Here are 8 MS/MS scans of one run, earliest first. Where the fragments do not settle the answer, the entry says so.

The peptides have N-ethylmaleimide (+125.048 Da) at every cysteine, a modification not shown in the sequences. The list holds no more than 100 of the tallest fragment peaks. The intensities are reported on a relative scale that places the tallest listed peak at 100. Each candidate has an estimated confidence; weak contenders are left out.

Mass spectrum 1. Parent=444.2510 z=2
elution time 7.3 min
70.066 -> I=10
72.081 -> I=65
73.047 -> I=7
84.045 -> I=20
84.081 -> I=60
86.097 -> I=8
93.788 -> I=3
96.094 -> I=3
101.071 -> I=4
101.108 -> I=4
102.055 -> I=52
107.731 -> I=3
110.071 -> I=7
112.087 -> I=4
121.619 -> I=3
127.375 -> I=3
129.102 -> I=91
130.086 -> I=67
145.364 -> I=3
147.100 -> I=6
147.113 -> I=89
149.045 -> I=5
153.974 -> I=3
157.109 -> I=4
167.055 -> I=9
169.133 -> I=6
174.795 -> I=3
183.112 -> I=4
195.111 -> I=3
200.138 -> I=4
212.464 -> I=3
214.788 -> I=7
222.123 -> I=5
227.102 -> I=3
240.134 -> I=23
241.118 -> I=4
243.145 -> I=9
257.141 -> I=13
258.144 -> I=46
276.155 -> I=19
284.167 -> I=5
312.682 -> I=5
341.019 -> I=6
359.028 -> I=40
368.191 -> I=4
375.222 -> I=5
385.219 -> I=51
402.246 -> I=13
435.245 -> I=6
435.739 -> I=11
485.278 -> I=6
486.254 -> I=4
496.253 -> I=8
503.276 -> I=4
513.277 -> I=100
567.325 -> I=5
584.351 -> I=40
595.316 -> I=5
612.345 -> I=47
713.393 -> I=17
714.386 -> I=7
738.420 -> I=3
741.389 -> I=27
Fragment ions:
- b4, 513.28
- y1-18, 129.10
- y1, 147.11
- y1-17, 130.09
- imm. V, 72.08
- imm. K-17, 84.08
- imm. E, 102.06
- b3, 385.22
- b5, 612.35
- y2-18, 258.14
- a5, 584.35
- b6, 741.39
- imm. E-18, 84.05
- y2, 276.16
- a6, 713.39
- b4^2+, 257.14
- precursor-17^2+, 435.74
- imm. L/I, 86.10
- b4-17, 496.25
- precursor-18^2+, 435.25
- y3, 375.22
- b5-17, 595.32
- imm. K, 101.11
- imm. Q, 101.07
- imm. R-17, 112.09
- b3-17, 368.19
- y4-17, 486.25
Match: RLDQVEK
Confidence: almost certain, 99%

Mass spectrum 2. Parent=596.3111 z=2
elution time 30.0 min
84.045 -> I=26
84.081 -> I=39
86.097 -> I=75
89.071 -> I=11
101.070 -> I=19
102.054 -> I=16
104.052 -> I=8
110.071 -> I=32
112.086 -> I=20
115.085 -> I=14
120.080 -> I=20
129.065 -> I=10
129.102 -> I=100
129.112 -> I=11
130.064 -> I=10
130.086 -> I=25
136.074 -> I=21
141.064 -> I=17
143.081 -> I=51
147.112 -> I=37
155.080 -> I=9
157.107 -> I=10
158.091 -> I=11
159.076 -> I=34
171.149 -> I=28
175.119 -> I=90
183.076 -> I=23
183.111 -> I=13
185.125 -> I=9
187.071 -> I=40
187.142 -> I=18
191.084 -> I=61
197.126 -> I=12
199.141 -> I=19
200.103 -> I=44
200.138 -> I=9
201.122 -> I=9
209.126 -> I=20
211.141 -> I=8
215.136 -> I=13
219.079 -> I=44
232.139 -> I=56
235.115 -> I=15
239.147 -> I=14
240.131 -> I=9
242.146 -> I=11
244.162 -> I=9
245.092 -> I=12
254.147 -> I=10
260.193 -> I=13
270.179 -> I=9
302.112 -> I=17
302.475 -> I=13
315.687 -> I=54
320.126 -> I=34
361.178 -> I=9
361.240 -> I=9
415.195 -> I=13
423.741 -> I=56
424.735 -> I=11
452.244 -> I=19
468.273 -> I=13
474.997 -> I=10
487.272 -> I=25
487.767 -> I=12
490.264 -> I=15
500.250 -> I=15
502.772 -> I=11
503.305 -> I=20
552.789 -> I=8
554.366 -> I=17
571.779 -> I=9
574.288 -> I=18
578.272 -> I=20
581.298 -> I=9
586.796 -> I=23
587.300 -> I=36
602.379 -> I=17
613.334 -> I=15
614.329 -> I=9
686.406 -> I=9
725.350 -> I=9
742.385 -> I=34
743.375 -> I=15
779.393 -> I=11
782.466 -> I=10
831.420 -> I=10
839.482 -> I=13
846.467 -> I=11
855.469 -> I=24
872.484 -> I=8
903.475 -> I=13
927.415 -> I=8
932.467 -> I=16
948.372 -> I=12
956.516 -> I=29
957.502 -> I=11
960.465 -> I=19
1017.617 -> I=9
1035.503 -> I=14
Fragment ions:
- y1, 175.12
- imm. L/I, 86.10
- a2, 191.08
- y2, 232.14
- y5^2+, 315.69
- b2, 219.08
- precursor-18^2+, 587.30
- y6-17, 742.39
- b3, 320.13
- y8-17, 956.52
- imm. E-18, 84.05
- y8^2+, 487.27
- y7-17, 855.47
- imm. R-17, 112.09
- b8, 960.47
- b3-18, 302.11
- imm. E, 102.05
- y4-17, 500.25
- y5-17, 613.33
- b4-18, 415.20
- imm. R, 129.11
- y1-17, 158.09
- b7, 831.42
- y1-18, 157.11
- y3, 361.18
- imm. M, 104.05
- y7, 872.48
- y9^2+, 552.79
Match: SMTLEIREGR
Confidence: almost certain, 99%

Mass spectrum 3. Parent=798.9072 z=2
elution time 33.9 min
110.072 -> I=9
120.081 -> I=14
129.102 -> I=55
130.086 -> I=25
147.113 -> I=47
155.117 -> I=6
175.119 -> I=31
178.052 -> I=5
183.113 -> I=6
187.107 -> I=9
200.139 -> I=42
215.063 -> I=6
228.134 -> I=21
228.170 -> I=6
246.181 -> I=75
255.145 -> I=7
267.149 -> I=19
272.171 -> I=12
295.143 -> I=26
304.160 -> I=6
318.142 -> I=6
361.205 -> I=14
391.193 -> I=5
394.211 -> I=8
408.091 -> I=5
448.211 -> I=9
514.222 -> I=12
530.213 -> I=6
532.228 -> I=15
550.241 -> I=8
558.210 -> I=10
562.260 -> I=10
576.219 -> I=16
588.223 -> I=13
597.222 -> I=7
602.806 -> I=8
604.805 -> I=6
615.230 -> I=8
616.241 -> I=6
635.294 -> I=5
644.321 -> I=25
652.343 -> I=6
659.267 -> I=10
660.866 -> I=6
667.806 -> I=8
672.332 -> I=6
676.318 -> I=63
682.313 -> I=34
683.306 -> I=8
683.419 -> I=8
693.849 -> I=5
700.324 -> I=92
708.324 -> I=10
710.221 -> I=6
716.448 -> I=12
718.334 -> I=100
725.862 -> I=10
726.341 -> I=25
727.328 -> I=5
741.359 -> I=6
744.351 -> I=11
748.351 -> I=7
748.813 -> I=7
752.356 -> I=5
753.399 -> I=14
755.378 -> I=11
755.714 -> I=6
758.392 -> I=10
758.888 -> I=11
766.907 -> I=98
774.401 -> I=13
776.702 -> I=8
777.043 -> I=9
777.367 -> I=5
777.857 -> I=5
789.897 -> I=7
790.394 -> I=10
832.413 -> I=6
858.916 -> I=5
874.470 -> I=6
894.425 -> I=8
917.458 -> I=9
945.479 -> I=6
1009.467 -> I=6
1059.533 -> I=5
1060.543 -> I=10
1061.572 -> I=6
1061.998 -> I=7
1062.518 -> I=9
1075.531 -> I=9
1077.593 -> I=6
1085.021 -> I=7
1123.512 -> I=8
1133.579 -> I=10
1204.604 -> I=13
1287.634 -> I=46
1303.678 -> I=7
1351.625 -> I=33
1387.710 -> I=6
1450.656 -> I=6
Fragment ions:
- precursor-64^2+, 766.91
- y2, 246.18
- b5, 676.32
- y1-18, 129.10
- y1, 147.11
- b11-64, 1287.63
- b11, 1351.63
- y1-17, 130.09
- imm. F, 120.08
- y3, 361.21
- precursor-17^2+, 790.39
- b12^2+, 725.86
- b9^2+, 562.26
- b9, 1123.51
- b11-17^2+, 667.81
- y11-17, 1303.68
- precursor-18^2+, 789.90
- y11^2+, 660.87
- y11-17^2+, 652.34
- y2-18, 228.17
- y9, 1077.59
- b8-64, 945.48
- b8, 1009.47
Match: M[+15.9949]EKDRFSVNLDVK
Confidence: almost certain, 99%

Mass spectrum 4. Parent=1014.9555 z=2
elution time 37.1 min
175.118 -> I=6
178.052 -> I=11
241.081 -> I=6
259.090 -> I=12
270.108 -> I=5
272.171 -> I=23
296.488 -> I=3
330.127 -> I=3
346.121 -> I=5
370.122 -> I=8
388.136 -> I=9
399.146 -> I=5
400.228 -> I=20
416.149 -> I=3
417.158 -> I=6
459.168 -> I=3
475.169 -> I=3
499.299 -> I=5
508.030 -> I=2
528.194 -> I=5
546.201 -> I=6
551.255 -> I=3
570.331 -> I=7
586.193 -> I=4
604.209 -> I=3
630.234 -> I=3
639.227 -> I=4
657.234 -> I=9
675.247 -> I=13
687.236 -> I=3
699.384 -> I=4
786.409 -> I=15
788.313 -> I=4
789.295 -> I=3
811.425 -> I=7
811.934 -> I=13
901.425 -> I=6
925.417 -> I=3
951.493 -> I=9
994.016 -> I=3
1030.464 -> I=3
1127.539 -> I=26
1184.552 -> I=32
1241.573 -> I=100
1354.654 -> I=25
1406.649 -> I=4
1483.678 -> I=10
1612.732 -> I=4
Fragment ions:
- y12, 1241.57
- y11, 1184.55
- y10, 1127.54
- y13, 1354.65
- y2, 272.17
- y3, 400.23
- y7, 786.41
- b6, 675.25
- int. EE, 259.09
- y14, 1483.68
- b6-18, 657.23
- int. EEE, 388.14
- int. EEE-18, 370.12
- y5, 570.33
- y1, 175.12
- b5, 546.20
- int. EE-18, 241.08
- b4, 417.16
- y8, 901.43
- b5-18, 528.19
- b4-18, 399.15
- y4, 499.30
- b3-18, 270.11
- int. SEE, 346.12
- y6, 699.38
- y15, 1612.73
- y9, 1030.46
- int. SEEE, 475.17
Match: ASEEEEIGGPEDSEAVQPR
Confidence: almost certain, 99%

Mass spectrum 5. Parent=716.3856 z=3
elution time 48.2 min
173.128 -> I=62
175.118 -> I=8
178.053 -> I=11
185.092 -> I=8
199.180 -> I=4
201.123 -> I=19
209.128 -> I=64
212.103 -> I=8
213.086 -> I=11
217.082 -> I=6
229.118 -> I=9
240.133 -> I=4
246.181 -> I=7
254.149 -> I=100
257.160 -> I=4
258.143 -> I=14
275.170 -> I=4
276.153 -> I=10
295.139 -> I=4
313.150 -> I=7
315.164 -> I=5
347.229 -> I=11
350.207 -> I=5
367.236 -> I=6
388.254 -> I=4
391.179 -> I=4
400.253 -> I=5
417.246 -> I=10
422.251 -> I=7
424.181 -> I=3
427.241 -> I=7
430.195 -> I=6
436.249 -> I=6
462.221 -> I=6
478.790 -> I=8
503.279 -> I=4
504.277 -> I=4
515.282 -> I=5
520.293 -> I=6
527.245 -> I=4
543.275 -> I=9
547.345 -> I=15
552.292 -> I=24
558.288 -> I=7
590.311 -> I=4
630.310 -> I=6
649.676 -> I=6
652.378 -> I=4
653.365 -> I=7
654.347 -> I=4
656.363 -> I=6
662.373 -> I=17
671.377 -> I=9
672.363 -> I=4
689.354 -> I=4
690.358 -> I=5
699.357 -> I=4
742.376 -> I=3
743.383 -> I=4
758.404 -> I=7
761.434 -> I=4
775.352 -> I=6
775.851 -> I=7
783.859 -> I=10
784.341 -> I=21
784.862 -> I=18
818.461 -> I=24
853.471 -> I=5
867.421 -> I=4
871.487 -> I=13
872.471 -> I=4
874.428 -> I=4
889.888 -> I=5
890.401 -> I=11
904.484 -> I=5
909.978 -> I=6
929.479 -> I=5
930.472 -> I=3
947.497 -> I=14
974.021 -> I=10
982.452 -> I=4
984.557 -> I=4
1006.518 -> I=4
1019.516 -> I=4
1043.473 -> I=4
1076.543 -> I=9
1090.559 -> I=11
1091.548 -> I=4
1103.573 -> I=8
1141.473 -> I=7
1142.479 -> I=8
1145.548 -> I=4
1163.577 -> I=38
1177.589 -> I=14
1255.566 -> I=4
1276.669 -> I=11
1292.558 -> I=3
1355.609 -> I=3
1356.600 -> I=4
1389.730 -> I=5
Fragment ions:
- a2, 173.13
- y11, 1163.58
- y8, 818.46
- b2, 201.12
- y6, 662.37
- y5, 547.35
- y9, 947.50
- b5^2+, 258.14
- b8, 871.49
- y12, 1276.67
- y3, 347.23
- y18^2+, 974.02
- y10, 1076.54
- b7, 758.40
- y2, 246.18
- b8-18^2+, 427.24
- y18^3+, 649.68
- b8^2+, 436.25
- b6, 630.31
- y17^2+, 909.98
- int. KADD, 430.20
- y13, 1389.73
- b4, 400.25
- b5, 515.28
- y9-18, 929.48
- b8-18, 853.47
- int. KAD, 315.16
- y11-18, 1145.55
- b14^2+, 743.38
- y7, 761.43
- b9, 984.56
- y9-17, 930.47
Match: SIKADDKLISEEGVDSLTVK
Confidence: almost certain, 99%

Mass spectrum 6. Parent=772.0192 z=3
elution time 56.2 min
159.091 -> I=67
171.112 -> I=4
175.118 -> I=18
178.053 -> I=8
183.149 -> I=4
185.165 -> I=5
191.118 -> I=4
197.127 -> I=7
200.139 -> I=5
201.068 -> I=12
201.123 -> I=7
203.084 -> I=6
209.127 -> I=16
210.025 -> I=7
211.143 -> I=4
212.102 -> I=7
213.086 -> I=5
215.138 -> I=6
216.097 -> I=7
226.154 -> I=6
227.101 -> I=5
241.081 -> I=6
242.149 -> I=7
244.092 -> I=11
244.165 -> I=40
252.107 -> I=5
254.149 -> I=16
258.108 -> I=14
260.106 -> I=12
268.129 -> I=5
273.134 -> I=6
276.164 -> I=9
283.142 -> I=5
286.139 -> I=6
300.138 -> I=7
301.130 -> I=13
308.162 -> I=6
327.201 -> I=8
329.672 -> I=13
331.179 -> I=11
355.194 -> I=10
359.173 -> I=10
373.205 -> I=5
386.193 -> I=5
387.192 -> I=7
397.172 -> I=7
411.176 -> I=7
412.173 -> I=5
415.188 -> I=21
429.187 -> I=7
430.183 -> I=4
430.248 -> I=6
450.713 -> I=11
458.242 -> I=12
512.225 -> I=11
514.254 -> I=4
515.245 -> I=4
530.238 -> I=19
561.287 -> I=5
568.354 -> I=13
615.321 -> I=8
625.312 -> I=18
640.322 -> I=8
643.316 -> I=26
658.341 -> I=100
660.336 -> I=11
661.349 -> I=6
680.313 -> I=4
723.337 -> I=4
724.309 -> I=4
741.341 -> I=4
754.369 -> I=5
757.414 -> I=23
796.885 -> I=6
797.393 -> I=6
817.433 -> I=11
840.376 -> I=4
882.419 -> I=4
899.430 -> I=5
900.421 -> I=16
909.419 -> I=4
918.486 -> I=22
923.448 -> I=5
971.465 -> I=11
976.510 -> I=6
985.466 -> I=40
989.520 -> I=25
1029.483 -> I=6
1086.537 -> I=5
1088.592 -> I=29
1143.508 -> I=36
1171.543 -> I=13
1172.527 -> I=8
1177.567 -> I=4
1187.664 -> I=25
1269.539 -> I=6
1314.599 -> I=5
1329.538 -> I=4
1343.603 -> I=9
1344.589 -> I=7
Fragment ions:
- y6, 658.34
- imm. W, 159.09
- y2, 244.17
- y8, 985.47
- b10, 1143.51
- b5, 643.32
- y7, 757.41
- b4, 530.24
- b5-18, 625.31
- b7, 900.42
- int. QE, 258.11
- b2, 301.13
- y9, 1171.54
- y6^2+, 329.67
- int. AGD, 244.09
- b8, 971.47
- b4-18, 512.23
- b7^2+, 450.71
- y3-18, 355.19
- y11, 1343.60
- y6-18, 640.32
- a5, 615.32
- int. IQ, 242.15
- b3, 429.19
- int. VP, 197.13
- b3-18, 411.18
- y2-18, 226.15
- a2, 273.13
- y10-17, 1269.54
- int. PST, 286.14
- int. TI, 215.14
- int. PST-18, 268.13
- y5, 561.29
- b6^2+, 386.19
- int. EP, 227.10
- y3, 373.21
- b7-18, 882.42
Match: HYQTIQEAGDWCVPSTEPK
Confidence: almost certain, 99%

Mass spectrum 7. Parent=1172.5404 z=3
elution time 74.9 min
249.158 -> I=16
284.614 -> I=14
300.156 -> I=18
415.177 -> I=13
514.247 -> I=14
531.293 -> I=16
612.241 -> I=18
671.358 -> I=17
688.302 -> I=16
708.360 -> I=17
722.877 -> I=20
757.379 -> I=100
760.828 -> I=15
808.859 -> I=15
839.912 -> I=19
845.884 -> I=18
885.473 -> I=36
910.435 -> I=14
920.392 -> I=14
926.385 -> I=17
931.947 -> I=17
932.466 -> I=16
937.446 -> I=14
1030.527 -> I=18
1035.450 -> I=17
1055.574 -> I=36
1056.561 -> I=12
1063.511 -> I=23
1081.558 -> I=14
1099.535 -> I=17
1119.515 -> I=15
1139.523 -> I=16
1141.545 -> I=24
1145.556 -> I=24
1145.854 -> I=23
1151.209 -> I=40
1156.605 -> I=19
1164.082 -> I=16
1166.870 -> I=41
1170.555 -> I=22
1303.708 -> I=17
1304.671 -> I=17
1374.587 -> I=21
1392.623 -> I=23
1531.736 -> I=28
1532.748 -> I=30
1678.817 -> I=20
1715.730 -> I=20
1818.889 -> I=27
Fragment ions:
- y6, 757.38
- precursor-17^3+, 1166.87
- precursor-64^3+, 1151.21
- y9, 1055.57
- y7, 885.47
- y12 isotope, 1532.75
- y12, 1531.74
- y15-64, 1818.89
- y19^2+, 1170.56
- b12-18, 1374.59
- y13, 1678.82
- y13^2+, 839.91
- b15^2+, 845.88
- b6, 612.24
- b8, 926.39
- y11, 1303.71
- y4, 531.29
- b14-17^2+, 808.86
- b13^2+, 760.83
Match: EGSSHNWQHITDQIGM[+15.9949]FCFTGLKPEQVER
Confidence: highly likely, 90%

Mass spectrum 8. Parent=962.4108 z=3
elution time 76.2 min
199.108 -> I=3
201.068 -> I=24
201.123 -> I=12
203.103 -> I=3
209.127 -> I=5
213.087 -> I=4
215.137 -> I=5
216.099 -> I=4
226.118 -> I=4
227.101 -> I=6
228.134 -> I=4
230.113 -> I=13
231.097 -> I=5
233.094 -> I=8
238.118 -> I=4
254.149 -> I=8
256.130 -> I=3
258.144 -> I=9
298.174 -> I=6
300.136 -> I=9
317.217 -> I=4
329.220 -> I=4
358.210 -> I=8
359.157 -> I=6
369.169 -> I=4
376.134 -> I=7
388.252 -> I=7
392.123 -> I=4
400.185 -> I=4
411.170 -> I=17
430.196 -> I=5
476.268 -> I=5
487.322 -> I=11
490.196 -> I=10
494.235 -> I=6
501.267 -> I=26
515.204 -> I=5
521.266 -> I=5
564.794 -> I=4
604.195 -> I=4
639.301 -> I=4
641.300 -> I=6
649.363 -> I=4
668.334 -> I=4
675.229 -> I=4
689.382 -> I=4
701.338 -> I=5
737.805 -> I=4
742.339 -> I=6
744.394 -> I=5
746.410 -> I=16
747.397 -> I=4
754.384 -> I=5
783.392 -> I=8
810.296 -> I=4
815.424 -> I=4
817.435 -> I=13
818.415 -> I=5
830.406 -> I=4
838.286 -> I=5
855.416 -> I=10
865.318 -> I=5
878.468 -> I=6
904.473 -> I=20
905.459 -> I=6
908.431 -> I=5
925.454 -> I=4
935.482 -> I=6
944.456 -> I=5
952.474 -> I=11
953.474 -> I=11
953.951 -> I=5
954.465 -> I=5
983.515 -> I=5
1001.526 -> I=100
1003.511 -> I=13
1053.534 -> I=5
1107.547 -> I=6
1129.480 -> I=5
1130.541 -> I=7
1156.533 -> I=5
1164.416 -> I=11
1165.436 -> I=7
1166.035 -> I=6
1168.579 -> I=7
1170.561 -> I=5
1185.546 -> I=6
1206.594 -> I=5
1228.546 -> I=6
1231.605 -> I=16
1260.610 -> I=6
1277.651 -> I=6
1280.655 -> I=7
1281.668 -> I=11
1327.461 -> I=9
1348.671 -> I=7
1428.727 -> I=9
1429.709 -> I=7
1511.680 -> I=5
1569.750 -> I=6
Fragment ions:
- y11, 1001.53
- y11^2+, 501.27
- y10, 904.47
- y13, 1231.61
- y8, 746.41
- y9, 817.44
- b9, 1164.42
- y5, 487.32
- b4, 490.20
- b10, 1327.46
- b2, 233.09
- int. PMM[+15.9949], 376.13
- y4, 388.25
- int. TEQ, 359.16
- int. PSAGSD, 515.20
- int. PMM[+15.9949]CAY, 838.29
- y11-18, 983.52
- b7, 865.32
- y3, 317.22
- y7, 689.38
- int. PMM[+15.9949]CA, 675.23
- int. SAG, 216.10
- int. PSA-18, 238.12
- int. PSA, 256.13
Match: MTEQPMM[+15.9949]CAYCVTEPSAGSDVAGIK
Confidence: about even, 50%
Runners-up: MTEQPM[+15.9949]MCAYCVTEPSAGSDVAGIK - about even, 50%
The site of the modification is ambiguous.
Further peaks fit a co-eluting peptide: LNEHFLNTTDFLDTIK, charge 2, m/z 960.99; its peaks: b2 228.13, y4 476.27, b4 494.24, b5 641.30, b6 754.38, b10 1185.55

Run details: Material from Rattus norvegicus was analysed. Study of how hyperglycemia affects heart sensitivity to ischemia-reperfusion. Isolated rat hearts were perfused ex vivo with normoglycemic or hyperglycemic Krebs-Henseleit buffer and submitted to ischemia-reperfusion, and cardiac mitochondria were analysed by label-free shotgun proteomics. Recorded for this sample: material: cardiac mitochondria; treatment: ex vivo ischemia-reperfusion; medium: hyperglycemic Krebs-Henseleit buffer. For digestion, trypsin was used. Spectrometer: Q Exactive HF.